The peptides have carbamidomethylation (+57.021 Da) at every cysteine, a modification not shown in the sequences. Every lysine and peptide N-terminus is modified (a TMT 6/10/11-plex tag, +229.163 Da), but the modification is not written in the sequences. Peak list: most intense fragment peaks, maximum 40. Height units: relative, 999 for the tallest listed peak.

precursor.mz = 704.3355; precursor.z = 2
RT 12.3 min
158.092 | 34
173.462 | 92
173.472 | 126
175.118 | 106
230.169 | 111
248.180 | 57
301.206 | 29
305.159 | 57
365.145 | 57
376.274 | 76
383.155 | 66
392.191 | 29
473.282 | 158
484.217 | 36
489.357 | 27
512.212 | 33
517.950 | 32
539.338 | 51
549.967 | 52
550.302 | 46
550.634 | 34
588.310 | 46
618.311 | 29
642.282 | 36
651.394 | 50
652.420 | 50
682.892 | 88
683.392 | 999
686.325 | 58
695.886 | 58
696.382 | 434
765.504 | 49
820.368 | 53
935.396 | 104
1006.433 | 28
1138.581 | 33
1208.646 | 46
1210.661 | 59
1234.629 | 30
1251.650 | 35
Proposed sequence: AMGESDDALNR - near certain
Modified residues: only the fixed ones; Elemental formula: C53[13C]4H95N16[15N]O22S; Calculated monoisotopic mass: 1406.6663 Da; Error: -7.0 ppm; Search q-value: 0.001; Species: Chaetomium thermophilum; Neutral mass: 1406.656 Da; Residues the ladder does not order: M2-E4, S5-D6, L9-N10
Peaks accounted for:
473.282 y4
230.169 whole tag
175.118 y1
935.396 b7
820.368 b6
588.310 y5
158.092 y1-NH3
618.311 b4
301.206 b1
1006.433 b8

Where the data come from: The specimen is from Thermochaetoides thermophila. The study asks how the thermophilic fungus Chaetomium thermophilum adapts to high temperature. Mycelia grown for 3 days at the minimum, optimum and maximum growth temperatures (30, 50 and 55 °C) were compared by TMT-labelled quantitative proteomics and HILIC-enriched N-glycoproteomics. Sample conditions: strain: CGMCC 3.17990; material: mycelium; medium: CCM medium; time: 3 days growth; temperature: 30, 50 and 55 °C mixed in one TMT set; fraction: 6. enzyme=trypsin. For these measurements the instrument was Q Exactive Plus and fragmentation was done by HCD.